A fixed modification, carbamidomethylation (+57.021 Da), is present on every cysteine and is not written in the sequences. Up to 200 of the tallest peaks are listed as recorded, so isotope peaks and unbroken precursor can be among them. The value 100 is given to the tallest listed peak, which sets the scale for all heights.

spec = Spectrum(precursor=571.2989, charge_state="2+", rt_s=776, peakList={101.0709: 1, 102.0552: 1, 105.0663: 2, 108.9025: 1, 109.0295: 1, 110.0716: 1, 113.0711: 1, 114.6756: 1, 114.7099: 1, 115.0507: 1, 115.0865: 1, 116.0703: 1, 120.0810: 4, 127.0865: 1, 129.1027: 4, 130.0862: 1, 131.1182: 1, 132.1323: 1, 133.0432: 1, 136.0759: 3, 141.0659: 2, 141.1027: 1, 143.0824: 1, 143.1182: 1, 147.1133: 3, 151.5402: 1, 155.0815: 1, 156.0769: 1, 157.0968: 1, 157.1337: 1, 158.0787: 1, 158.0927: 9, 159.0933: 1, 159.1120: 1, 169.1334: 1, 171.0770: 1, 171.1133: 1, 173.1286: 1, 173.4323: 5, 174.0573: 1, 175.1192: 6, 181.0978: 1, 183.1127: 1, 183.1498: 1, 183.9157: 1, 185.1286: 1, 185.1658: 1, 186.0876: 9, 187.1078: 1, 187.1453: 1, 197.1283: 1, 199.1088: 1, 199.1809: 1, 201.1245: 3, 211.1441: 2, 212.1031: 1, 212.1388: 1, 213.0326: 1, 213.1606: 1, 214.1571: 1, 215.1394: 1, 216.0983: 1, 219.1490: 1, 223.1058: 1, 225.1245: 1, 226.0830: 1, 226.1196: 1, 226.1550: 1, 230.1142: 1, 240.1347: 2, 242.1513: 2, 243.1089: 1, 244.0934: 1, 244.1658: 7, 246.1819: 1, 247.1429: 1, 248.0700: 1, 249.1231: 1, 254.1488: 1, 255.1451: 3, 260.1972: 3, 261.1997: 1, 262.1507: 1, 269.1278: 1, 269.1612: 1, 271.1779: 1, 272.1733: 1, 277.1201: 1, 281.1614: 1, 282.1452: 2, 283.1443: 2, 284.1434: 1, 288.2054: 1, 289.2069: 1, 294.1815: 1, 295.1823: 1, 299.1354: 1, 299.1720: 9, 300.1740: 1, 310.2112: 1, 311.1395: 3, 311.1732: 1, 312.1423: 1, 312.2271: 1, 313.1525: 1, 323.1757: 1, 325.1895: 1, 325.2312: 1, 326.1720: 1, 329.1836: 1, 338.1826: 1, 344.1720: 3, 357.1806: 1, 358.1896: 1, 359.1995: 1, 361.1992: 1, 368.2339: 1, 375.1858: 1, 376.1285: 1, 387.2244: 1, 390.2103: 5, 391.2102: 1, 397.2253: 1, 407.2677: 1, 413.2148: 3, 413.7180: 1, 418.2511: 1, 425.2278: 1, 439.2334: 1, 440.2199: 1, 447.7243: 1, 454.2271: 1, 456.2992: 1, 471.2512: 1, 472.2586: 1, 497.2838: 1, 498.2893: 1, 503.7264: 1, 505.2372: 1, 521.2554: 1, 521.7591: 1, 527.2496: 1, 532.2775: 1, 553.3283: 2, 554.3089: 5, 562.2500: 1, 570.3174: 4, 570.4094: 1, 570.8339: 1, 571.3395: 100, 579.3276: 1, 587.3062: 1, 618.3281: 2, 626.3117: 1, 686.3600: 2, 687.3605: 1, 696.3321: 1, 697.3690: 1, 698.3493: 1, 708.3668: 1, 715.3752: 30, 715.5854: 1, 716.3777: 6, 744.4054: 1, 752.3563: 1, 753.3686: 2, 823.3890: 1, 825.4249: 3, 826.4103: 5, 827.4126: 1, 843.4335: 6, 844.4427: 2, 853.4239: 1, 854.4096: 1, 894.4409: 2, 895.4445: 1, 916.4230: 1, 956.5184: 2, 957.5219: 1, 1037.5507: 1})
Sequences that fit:
  NAIQPLDQSR, good
Modified residues: none | Cleavages seen: 8 of 9 | Taxon: Arabidopsis thaliana | Residues whose order the peaks leave open: N1-A2
Peak annotations: Imm-Q at 101.07 | internal AI-CO at 157.13 | a(2) at 158.09 | y(1) at 175.12 | internal PL-CO at 183.15 | internal AI at 185.13 | b(2) at 186.09 | internal PL at 211.14 | internal IQ-CO at 214.16 | internal QS at 216.10 | internal QP at 226.12 | internal IQ at 242.15 | internal DQ at 244.09 | y(2) at 262.15 | a(3) at 271.18 | b(3)-H2O at 281.16 | b(3)-NH3 at 282.15 | b(3) at 299.17 | b(3) 13C at 300.17 | internal PLD at 326.17 | internal LDQ at 357.18 | y(6)++ at 358.19 | y(3) at 390.21 | y(3) 13C at 391.21 | y(7)-H2O++ at 413.21 | y(7)-H2O++ 13C at 413.72 | internal QPLD at 454.23 | y(4) at 505.24 | y(5) at 618.33 | y(6)-H2O at 697.37 | y(6)-NH3 at 698.35 | y(6) at 715.38 | y(6) 13C at 716.38 | y(7)-H2O at 825.42 | y(7)-NH3 at 826.41 | y(7)-NH3 13C at 827.41 | y(7) at 843.43 | y(7) 13C at 844.44 | y(8) at 956.52 | y(8) 13C at 957.52

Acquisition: Organism: Arabidopsis thaliana. Conditions of this sample: strain: T87 cell line; material: cultured cells; genotype: stably expressing 3xFLAG-10xHis-NRPE1 and GFP; extract: anti-FLAG affinity purified Pol V complex; medium: JPL3 medium. The protein sample was treated with trypsin for digestion. Instrument: Q Exactive (fragmentation by HCD).